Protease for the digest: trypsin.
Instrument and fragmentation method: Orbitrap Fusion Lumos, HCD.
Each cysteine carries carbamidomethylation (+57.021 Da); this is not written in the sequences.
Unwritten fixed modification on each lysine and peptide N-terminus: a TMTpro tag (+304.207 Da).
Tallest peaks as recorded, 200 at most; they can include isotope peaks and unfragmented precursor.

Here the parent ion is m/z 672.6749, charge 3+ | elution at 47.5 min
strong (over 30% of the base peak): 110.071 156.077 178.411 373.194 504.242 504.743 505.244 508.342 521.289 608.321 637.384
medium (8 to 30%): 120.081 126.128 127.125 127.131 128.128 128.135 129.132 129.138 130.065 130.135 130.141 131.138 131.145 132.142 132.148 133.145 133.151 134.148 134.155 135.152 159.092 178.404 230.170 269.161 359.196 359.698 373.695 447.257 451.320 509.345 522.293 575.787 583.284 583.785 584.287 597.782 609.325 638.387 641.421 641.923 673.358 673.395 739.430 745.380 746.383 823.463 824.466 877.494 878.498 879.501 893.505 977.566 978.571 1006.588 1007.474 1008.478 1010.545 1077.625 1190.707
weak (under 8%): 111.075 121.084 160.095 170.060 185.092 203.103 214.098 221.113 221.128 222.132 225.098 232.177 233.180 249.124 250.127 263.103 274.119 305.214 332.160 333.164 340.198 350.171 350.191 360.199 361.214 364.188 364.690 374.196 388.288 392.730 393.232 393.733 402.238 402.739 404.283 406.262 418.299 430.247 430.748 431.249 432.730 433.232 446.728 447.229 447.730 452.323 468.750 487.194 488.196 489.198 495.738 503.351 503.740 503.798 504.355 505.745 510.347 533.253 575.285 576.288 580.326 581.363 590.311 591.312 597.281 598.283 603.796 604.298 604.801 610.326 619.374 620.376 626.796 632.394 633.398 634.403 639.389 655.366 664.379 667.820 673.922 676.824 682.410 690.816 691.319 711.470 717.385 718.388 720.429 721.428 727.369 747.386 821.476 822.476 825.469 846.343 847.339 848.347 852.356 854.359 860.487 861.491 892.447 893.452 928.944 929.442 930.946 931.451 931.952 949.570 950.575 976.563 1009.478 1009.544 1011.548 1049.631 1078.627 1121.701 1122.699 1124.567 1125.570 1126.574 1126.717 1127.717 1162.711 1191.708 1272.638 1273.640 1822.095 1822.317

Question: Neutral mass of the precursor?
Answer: By the relation M = (m/z − 1.00728) × 3, M is 2015.003 Da.

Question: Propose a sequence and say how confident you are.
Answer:
1) TDSHFDWWEGK (almost certain)

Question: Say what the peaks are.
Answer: y1+ (451.320), y2+ (508.342), y3+ (637.384), y4+ (823.463), y5+ (1009.544), y6+ (1124.567), b1+ (406.262), b2+ (521.289), b3+ (608.321), b4+ (745.380), b4++ (373.194), b5+ (892.447), b5++ (446.728), b6+ (1007.474), b6++ (504.242), b7++ (597.281), y3-H2O+ (619.374), b3-H2O+ (590.311), b4-H2O+ (727.369), b4-H2O++ (364.188), a3+ (580.326), a4+ (717.385), int. SH (225.098), int. FD (263.103), int. DSHF (487.194), int. DWW (488.196), Imm-H (110.071), Imm-F (120.081), Imm-W (159.092), tag ion (305.214), reporter ion (126.128), reporter ion (127.125), reporter ion (127.131), reporter ion (128.128), reporter ion (128.135), reporter ion (129.132), reporter ion (129.138), reporter ion (130.135), reporter ion (130.141), reporter ion (131.138), reporter ion (131.145), reporter ion (132.142), reporter ion (132.148), reporter ion (133.145), reporter ion (133.151), reporter ion (134.148), reporter ion (134.155), reporter ion (135.152), Imm-H isotope (111.075), Imm-F isotope (121.084), Imm-W isotope (160.095), b4-H2O++ isotope (364.690), b4++ isotope (373.695), b4++ 2nd isotope (374.196), b5++ isotope (447.229), b5++ 2nd isotope (447.730), y1+ isotope (452.323), int. DWW isotope (489.198), b6++ isotope (504.743), b6++ 2nd isotope (505.244), b6++ 3rd isotope (505.745), y2+ isotope (509.345), y2+ 2nd isotope (510.347), b2+ isotope (522.293), b3-H2O+ isotope (591.312), b7++ isotope (597.782), b7++ 2nd isotope (598.283), b3+ isotope (609.325), b3+ 2nd isotope (610.326), y3-H2O+ isotope (620.376), y3+ isotope (638.387), y3+ 2nd isotope (639.389), a4+ isotope (718.388), b4+ isotope (746.383), b4+ 2nd isotope (747.386), y4+ isotope (824.466), y4+ 2nd isotope (825.469), b5+ isotope (893.452)